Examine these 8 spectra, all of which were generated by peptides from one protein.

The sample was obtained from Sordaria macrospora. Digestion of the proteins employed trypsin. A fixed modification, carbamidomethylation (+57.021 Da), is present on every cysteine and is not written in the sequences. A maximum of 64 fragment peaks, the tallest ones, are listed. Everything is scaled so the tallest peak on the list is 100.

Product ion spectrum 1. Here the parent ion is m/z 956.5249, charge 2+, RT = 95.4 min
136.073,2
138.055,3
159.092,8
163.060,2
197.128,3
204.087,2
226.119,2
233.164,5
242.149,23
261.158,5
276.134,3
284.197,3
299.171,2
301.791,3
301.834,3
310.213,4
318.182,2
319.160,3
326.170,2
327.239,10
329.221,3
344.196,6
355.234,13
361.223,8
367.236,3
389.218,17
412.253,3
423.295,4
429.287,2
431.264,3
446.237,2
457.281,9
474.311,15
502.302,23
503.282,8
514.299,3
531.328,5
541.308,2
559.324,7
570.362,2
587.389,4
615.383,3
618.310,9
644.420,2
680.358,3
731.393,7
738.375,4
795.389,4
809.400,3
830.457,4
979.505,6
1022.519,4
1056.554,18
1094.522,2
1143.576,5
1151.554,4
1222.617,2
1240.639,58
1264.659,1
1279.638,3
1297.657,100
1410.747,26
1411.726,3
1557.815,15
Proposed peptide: AGLIFIGPSPEVIDALGDK
Match confidence: confident
Marked peaks: 233.164 = IF-CO internal, 242.149 = b3, 261.158 = IF internal, 284.197 = GLI internal, 318.182 = FIG internal, 319.160 = y3, 326.170 = PEV internal, 327.239 = a4, 355.234 = b4, 431.264 = GLIF internal, 502.302 = b5, 503.282 = y5, 587.389 = a6, 615.383 = b6, 618.310 = y6, 731.393 = y7, 830.457 = y8, 1056.554 = y10, 1143.576 = y11, 1222.617 = y12-H2O, 1240.639 = y12, 1279.638 = y13-H2O, 1297.657 = y13, 1410.747 = y14, 1557.815 = y15

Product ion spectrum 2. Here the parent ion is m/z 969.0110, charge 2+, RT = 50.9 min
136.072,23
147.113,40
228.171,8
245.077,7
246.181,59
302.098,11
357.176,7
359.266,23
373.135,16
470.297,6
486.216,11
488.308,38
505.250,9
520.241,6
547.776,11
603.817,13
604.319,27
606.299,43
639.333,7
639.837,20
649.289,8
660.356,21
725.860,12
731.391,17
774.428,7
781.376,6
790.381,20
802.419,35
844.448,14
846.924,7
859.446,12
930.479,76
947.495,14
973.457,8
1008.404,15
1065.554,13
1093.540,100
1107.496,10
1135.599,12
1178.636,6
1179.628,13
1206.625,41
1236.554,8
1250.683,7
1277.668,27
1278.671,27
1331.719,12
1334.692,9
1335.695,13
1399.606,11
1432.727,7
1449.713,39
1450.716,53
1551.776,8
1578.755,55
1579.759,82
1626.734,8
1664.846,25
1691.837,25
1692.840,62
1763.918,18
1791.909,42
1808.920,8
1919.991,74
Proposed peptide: RGQYTPVGAYLAGDEIVK
Match confidence: confident
Marked peaks: 147.113 = y1, 228.171 = y2-H2O, 245.077 = DE internal, 246.181 = y2, 302.098 = GDE internal, 357.176 = LAGD internal, 359.266 = y3, 373.135 = AGDE internal, 470.297 = y4-H2O, 488.308 = y4, 505.250 = b4, 603.817 = b11++, 606.299 = b5, 639.333 = b12++, 660.356 = y6, 731.391 = y7, 774.428 = a7, 802.419 = b7, 859.446 = b8, 930.479 = b9, 1065.554 = a10, 1093.540 = b10, 1135.599 = y11, 1178.636 = a11, 1206.625 = b11, 1277.668 = b12, 1278.671 = b12 M+1, 1331.719 = y13, 1334.692 = b13, 1335.695 = b13 M+1, 1449.713 = b14, 1450.716 = b14 M+1, 1578.755 = b15, 1579.759 = b15 M+1, 1691.837 = b16

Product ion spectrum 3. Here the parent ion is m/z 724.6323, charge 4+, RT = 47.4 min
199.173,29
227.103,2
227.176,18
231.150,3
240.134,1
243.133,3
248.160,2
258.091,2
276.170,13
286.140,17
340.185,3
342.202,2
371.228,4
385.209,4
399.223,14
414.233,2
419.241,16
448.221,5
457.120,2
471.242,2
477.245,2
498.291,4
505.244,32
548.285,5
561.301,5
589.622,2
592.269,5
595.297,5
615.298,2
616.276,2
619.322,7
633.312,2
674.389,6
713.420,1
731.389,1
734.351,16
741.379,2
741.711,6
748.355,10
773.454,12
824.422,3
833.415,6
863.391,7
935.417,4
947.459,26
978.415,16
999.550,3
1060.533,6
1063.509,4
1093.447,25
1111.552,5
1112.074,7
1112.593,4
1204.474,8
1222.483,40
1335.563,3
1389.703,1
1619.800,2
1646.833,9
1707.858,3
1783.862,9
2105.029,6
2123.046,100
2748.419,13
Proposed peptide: FKGDIIVPELHDASGQKINVTQPCTK
Match confidence: confident
Marked peaks: 227.103 = PE internal, 227.176 = II internal, 243.133 = EL internal, 248.160 = y2, 258.091 = PC internal, 276.170 = b2, 286.140 = GDI internal, 340.185 = PEL internal, 342.202 = DII internal, 399.223 = GDII internal, 414.233 = KGDI internal, 448.221 = b4, 477.245 = PELH internal, 505.244 = y4, 561.301 = b5, 592.269 = PELHD internal, 595.297 = y16+++, 615.298 = y5-H2O, 616.276 = y5-NH3, 633.312 = y5, 674.389 = b6, 734.351 = y6, 741.379 = y20+++, 773.454 = b7, 833.415 = y7, 947.459 = y8, 999.550 = b9, 1060.533 = y9, 1111.552 = y20++, 1646.833 = y15, 1707.858 = b16, 1783.862 = y16, 2105.029 = y19-H2O, 2123.046 = y19, 2748.419 = y25

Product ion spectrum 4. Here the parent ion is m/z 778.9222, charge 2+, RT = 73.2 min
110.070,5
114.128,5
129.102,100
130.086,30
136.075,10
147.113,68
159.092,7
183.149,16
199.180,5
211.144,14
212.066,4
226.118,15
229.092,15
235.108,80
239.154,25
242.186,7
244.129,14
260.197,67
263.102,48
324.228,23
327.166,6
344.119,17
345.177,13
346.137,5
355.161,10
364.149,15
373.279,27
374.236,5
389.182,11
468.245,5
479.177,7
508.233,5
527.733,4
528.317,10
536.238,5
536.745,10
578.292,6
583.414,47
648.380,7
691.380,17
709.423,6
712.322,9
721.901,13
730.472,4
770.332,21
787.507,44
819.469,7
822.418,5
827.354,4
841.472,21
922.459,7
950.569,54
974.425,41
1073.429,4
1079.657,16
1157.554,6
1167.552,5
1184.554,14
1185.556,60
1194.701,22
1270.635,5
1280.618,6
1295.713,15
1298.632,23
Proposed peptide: DFTDKYGFPIIIK
Match confidence: confident
Marked peaks: 129.102 = y1-H2O, 130.086 = y1-NH3, 136.075 = imm. Y, 147.113 = y1, 183.149 = PI-CO internal, 211.144 = PI internal, 235.108 = a2, 242.186 = y2-H2O, 244.129 = DK internal, 260.197 = y2, 263.102 = b2, 324.228 = PII internal, 327.166 = TDK-H2O internal, 345.177 = TDK internal, 346.137 = b3-H2O, 364.149 = b3, 373.279 = y3, 479.177 = b4, 527.733 = b9-NH3++, 536.238 = b9++, 583.414 = y5, 730.472 = y6, 770.332 = b6, 787.507 = y7, 827.354 = b7, 950.569 = y8, 974.425 = b8, 1184.554 = b10, 1280.618 = b11-NH3

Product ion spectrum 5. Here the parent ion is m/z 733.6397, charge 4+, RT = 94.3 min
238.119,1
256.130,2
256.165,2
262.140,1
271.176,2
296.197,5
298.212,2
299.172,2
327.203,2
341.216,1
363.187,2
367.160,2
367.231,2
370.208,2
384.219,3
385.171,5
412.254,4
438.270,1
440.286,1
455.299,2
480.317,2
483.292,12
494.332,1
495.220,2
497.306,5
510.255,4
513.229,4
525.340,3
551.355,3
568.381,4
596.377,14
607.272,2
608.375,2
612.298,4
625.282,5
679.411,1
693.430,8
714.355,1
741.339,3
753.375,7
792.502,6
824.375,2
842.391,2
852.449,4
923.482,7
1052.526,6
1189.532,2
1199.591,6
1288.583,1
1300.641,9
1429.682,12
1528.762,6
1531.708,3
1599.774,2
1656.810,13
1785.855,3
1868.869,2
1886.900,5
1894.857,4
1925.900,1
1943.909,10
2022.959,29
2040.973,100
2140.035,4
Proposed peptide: LAIAAGVPVVPGTEGAVETFEAVKDFTDK
Match confidence: confident
Marked peaks: 238.119 = PGT-H2O internal, 256.130 = PGT internal, 256.165 = AIA internal, 262.140 = y2, 296.197 = VPV internal, 298.212 = b3, 299.172 = AAGV internal, 327.203 = AIAA internal, 363.187 = y3, 385.171 = PGTE internal, 440.286 = b5, 497.306 = b6, 510.255 = y4, 513.229 = PGTEGA internal, 568.381 = a7, 596.377 = b7, 607.272 = y5-H2O, 625.282 = y5, 693.430 = b8, 753.375 = y6, 792.502 = b9, 852.449 = y7, 923.482 = y8, 1052.526 = y9, 1199.591 = y10, 1300.641 = y11, 1429.682 = y12, 1528.762 = y13, 1599.774 = y14, 1656.810 = y15, 1785.855 = y16, 1886.900 = y17, 1925.900 = y18-H2O, 1943.909 = y18, 2022.959 = y19-H2O, 2040.973 = y19, 2140.035 = y20

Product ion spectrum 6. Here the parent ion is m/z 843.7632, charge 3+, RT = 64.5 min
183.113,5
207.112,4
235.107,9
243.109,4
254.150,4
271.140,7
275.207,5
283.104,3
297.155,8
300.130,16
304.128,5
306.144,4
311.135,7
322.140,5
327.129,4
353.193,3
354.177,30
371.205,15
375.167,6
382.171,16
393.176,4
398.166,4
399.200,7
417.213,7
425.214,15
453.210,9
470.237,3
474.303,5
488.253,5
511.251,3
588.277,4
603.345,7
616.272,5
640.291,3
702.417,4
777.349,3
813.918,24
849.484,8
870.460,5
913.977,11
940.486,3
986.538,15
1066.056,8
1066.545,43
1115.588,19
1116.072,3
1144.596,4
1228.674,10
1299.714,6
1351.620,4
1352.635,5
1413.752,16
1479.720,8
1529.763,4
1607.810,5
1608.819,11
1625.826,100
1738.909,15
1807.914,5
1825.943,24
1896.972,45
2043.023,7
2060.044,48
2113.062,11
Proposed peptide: GANGVAYASLPDNAIEHFVEQAKK
Match confidence: confident
Marked peaks: 207.112 = AY-CO internal, 235.107 = AY internal, 243.109 = b3, 271.140 = NGV internal, 275.207 = y2, 283.104 = b4-NH3, 300.130 = b4, 304.128 = YAS-H2O internal, 306.144 = AYA internal, 322.140 = YAS internal, 327.129 = PDN internal, 371.205 = a5, 382.171 = b5-NH3, 393.176 = AYAS internal, 398.166 = PDNA internal, 399.200 = b5, 453.210 = b6-NH3, 470.237 = b6, 474.303 = y4, 511.251 = PDNAI internal, 603.345 = y5, 616.272 = b7-NH3, 640.291 = PDNAIE internal, 702.417 = y6, 849.484 = y7, 940.486 = y17-NH3++, 986.538 = y8, 1066.056 = y19++, 1115.588 = y9, 1228.674 = y10, 1299.714 = y11, 1413.752 = y12, 1607.810 = y14-H2O, 1608.819 = y14-NH3, 1625.826 = y14, 1738.909 = y15, 1807.914 = y16-H2O, 1825.943 = y16, 1896.972 = y17, 2043.023 = y18-NH3, 2060.044 = y18, 2113.062 = y19-H2O

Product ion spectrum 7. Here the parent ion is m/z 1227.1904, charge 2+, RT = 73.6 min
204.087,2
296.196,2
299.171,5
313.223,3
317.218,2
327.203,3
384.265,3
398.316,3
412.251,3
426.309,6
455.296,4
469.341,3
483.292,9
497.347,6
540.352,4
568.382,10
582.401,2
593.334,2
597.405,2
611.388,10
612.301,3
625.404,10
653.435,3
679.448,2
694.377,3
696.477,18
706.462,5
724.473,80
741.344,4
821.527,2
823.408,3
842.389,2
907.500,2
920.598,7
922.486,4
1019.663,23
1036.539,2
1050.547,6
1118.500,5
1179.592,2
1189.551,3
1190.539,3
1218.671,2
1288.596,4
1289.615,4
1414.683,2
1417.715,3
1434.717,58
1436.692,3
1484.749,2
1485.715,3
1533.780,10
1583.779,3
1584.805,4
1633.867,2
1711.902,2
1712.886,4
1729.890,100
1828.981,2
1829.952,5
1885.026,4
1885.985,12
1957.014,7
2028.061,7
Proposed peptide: KLAIAAGVPVVPGTEGAVETFEAVK
Match confidence: confident
Marked peaks: 296.196 = b3-NH3, 299.171 = AAGV internal, 313.223 = b3, 317.218 = y3, 327.203 = AIAA internal, 398.316 = a4, 426.309 = b4, 497.347 = b5, 568.382 = b6, 593.334 = y5, 597.405 = a7, 625.404 = b7, 694.377 = y6, 696.477 = a8, 706.462 = b8-H2O, 724.473 = b8, 821.527 = b9, 823.408 = y7, 920.598 = b10, 922.486 = y8, 1019.663 = b11, 1050.547 = y10, 1179.592 = y11, 1218.671 = precursor-NH3++, 1434.717 = y14, 1533.780 = y15, 1711.902 = y17-H2O, 1712.886 = y17-NH3, 1729.890 = y17, 1828.981 = y18, 1885.985 = y19, 1957.014 = y20, 2028.061 = y21

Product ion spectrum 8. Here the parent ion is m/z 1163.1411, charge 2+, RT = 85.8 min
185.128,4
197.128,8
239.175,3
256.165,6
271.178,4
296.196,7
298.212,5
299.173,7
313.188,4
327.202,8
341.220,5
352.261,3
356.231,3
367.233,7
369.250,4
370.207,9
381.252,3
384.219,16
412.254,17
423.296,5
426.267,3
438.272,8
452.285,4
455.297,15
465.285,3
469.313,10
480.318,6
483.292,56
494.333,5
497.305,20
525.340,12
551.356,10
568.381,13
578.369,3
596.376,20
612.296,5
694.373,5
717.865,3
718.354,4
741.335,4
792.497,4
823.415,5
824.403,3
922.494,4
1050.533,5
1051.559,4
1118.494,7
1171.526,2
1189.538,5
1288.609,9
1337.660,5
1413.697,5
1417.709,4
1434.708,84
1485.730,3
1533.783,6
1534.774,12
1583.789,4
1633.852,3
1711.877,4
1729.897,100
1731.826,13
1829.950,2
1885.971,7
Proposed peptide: LAIAAGVPVVPGTEGAVETFEAVK
Match confidence: confident
Marked peaks: 185.128 = b2, 197.128 = VP internal, 256.165 = AIA internal, 296.196 = VPV internal, 298.212 = b3, 299.173 = AAGV internal, 313.188 = IAAG internal, 327.202 = AIAA internal, 369.250 = b4, 469.313 = a6, 497.305 = b6, 568.381 = a7, 578.369 = b7-H2O, 596.376 = b7, 694.373 = y6, 717.865 = y14++, 792.497 = b9, 823.415 = y7, 922.494 = y8, 1050.533 = y10, 1337.660 = y13, 1417.709 = y14-NH3, 1434.708 = y14, 1533.783 = y15, 1711.877 = y17-H2O, 1729.897 = y17, 1885.971 = y19

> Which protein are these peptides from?
Pyruvate carboxylase (SMACR_05967, A0A8S8ZUM7).

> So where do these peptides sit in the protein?
RGQYTPVGAYLAGDEIVK (74-91), AGLIFIGPSPEVIDALGDK (121-139), KLAIAAGVPVVPGTEGAVETFEAVK (144-168), LAIAAGVPVVPGTEGAVETFEAVK (145-168), LAIAAGVPVVPGTEGAVETFEAVKDFTDK (145-173), DFTDKYGFPIIIK (169-181), FKGDIIVPELHDASGQKINVTQPCTK (487-512), GANGVAYASLPDNAIEHFVEQAKK (618-641).

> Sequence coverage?
The protein has 1153 residues and they cover 125 of them (11%).